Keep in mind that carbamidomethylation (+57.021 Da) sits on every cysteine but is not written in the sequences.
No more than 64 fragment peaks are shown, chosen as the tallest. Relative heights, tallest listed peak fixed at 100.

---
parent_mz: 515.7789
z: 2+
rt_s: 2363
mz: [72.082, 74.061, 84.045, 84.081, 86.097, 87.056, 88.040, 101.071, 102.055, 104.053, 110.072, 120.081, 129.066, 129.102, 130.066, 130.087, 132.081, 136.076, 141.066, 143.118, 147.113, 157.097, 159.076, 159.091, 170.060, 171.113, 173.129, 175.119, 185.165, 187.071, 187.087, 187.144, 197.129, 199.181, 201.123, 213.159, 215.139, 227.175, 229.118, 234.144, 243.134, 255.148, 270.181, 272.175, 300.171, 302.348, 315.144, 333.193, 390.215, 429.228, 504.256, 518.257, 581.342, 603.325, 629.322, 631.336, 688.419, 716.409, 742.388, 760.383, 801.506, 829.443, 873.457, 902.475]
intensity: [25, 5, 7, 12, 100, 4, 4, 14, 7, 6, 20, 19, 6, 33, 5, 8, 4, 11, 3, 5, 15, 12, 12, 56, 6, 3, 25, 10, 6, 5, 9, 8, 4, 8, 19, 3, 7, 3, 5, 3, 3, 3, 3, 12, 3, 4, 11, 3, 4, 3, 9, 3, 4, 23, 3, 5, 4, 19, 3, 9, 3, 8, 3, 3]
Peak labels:
| m/z | ion |
|---|---|
| 72.082 | V immonium |
| 84.081 | K-17 immonium |
| 86.097 | L/I immonium |
| 87.056 | N immonium |
| 101.071 | a2 |
| 129.066 | b2 |
| 129.102 | y1-18 |
| 130.087 | y1-17 |
| 147.113 | y1 |
| 159.091 | W immonium |
| 185.165 | int IV-28 |
| 213.159 | int IV |
| 272.175 | int WI-28 |
| 300.171 | int WI |
| 315.144 | b3 |
| 333.193 | y2 |
| 390.215 | y3 |
| 504.256 | y4 |
| 603.325 | y5 |
| 716.409 | y6 |
Putative IDs: {"GAWIVNGWK": "very strong, 99%"}
Mods: none
Chemical formula: C50H71N13O11
Share of listed intensity explained: 55%
Backbone bonds with an ion: 7 of 8
Observed mass: 1029.543 Da
Residues the ladder does not order: G1-A2

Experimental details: The sample derives from Giardia duodenalis assemblage B. Recorded for this sample: strain: WBC6; material: trophozoites; genotype: wild type (untransfected); medium: modified TYI-S-33. The sample was digested using trypsin. These are HCD spectra acquired on Q Exactive HF.